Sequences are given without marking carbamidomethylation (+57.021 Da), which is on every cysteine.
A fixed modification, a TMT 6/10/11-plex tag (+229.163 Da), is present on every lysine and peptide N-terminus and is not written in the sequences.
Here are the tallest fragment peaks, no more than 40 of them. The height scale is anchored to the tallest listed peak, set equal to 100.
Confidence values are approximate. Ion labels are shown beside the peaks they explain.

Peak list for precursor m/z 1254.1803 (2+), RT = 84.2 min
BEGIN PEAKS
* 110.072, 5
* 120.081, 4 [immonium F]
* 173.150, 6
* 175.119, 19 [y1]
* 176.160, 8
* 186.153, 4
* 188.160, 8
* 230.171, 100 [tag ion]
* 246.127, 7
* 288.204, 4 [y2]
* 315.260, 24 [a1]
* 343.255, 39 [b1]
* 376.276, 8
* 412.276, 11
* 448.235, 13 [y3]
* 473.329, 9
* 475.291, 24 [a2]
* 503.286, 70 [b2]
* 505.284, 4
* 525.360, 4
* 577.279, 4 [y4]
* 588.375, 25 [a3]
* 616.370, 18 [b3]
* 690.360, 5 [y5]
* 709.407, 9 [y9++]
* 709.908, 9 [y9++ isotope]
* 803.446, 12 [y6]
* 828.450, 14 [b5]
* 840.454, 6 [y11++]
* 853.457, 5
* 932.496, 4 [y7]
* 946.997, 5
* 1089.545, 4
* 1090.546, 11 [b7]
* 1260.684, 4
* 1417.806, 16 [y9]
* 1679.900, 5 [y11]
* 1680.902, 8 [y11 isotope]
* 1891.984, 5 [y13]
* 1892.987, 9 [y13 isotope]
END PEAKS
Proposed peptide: LCLPDFDKQELLECIR (very strong, 99%)
Modifications: only the fixed ones
Chemical formula: C105[13C]8H185N25[15N]2O32S2
Theoretical neutral mass: 2506.3329 Da
Mass error: +5.2 ppm
Matched intensity: 83%
Backbone bonds with an ion: 12 of 15
Precursor neutral mass: 2506.346 Da
Residues the ladder does not order: P4-D5, F6-D7, K8-Q9

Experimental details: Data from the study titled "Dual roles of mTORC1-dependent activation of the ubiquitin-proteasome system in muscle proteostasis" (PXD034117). The sample was sourced from Mus musculus. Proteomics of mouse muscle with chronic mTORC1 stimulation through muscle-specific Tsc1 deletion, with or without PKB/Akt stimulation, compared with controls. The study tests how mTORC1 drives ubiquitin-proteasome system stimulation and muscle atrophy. Experimental condition: material: skeletal muscle. Cleavage enzyme: trypsin. Measured on Q Exactive HF.